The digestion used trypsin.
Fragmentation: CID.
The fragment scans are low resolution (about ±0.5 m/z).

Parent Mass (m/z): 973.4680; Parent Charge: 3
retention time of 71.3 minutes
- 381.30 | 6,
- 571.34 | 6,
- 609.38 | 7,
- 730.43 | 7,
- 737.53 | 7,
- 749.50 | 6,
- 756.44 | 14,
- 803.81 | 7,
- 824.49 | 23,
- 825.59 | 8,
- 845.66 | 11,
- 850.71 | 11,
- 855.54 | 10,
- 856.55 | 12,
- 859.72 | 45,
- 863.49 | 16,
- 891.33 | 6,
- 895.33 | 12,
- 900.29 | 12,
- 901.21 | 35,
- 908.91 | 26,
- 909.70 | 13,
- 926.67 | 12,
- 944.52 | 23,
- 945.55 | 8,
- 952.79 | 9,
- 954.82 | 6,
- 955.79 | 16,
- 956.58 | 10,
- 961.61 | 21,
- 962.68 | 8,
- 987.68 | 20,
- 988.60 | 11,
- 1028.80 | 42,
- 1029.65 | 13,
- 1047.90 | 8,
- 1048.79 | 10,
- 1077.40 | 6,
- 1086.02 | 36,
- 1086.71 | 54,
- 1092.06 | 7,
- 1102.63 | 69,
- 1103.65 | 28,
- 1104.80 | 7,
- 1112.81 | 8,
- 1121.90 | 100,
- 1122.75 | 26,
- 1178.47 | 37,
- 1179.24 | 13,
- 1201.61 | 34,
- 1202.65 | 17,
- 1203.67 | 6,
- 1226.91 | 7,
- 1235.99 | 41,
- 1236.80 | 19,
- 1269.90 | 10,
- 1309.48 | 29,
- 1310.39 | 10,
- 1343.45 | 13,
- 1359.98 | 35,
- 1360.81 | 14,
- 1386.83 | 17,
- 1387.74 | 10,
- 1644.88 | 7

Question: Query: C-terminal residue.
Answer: Lysine, K.

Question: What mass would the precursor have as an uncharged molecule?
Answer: Result 2917.382 Da; calc: (m/z − 1.00728) × 3.

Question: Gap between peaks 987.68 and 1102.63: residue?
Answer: Taking the difference yields 114.95, in agreement with aspartate (D), residue mass 115.03.

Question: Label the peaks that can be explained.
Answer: 1121.90 is y(20)^2 | 1102.63 is y(9) | 859.72 is b(16)^2 | 1028.80 is y(18)^2 | 1235.99 is y(22)^2 | 1178.47 is y(21)^2 | 1086.02 is y(19)^2 | 1359.98 is y(24)^2 | 1201.61 is y(10) | 1309.48 is y(23)^2 | 1103.65 is y(9) isotope | 908.91 is b(17)^2 | 824.49 is y(7) | 944.52 is b(9)-H2O | 987.68 is y(8) | 1202.65 is y(10) isotope | 1386.83 is y(12) or b(25)^2 | 863.49 is b(8) | 1343.45 is b(24)^2 | 850.71 is b(16)-H2O^2 | 988.60 is y(8) isotope | 1269.90 is b(23)^2 | 945.55 is b(9)-H2O isotope | 825.59 is y(7) isotope | 1047.90 is b(19)^2 | 1112.81 is y(20)-H2O^2 | 609.38 is y(5) | 737.53 is y(6) | 730.43 is b(7)-H2O | 1226.91 is y(22)-H2O^2 | 381.30 is y(3)

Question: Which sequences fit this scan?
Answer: VTTFDLADVPKTEDGQVDYSQDLFSK
Confidence: secure

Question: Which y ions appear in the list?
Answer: y3, y5, y6, y7, y8, y9, y10, y18, y19, y20, y21, y22, y23 and y24.